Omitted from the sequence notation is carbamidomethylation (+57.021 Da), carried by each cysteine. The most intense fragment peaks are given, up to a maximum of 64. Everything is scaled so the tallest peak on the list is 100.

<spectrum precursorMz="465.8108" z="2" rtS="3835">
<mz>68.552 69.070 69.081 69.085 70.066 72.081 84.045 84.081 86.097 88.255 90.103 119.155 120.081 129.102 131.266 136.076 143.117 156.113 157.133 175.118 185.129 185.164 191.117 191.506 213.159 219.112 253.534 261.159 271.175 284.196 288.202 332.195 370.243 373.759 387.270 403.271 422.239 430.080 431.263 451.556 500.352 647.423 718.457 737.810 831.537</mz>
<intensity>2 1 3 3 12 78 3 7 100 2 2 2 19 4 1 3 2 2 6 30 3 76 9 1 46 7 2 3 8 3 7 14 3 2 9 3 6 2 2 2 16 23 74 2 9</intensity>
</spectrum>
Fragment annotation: 175.118 y1 | 288.202 y2 | 387.270 y3 | 500.352 y4 | 647.423 y5 | 718.457 y6 | 831.537 y7 | 213.159 b2 | 284.196 b3 | 431.263 b4 | 271.175 y2-NH3 | 370.243 y3-NH3 | 185.164 a2 | 403.271 a4 | 157.133 internal LA-CO | 185.129 internal LA | 191.117 internal AF-CO | 219.112 internal AF | 261.159 internal FL | 332.195 internal LAF | 72.081 imm(V) | 86.097 imm(L/I) | 120.081 imm(F)
Best candidate: VLAFLVLR - 0.99
Formula: C46H79N11O9
Error: +0.9 ppm
Explained intensity: 90%
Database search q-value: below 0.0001
Taxon: Phaeodactylum tricornutum
Neutral mass: 929.607 Da

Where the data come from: The biological source of the sample is Phaeodactylum tricornutum. Sample details: material: cells. Proteolytic enzyme: trypsin. MS/MS acquired on Q Exactive Plus.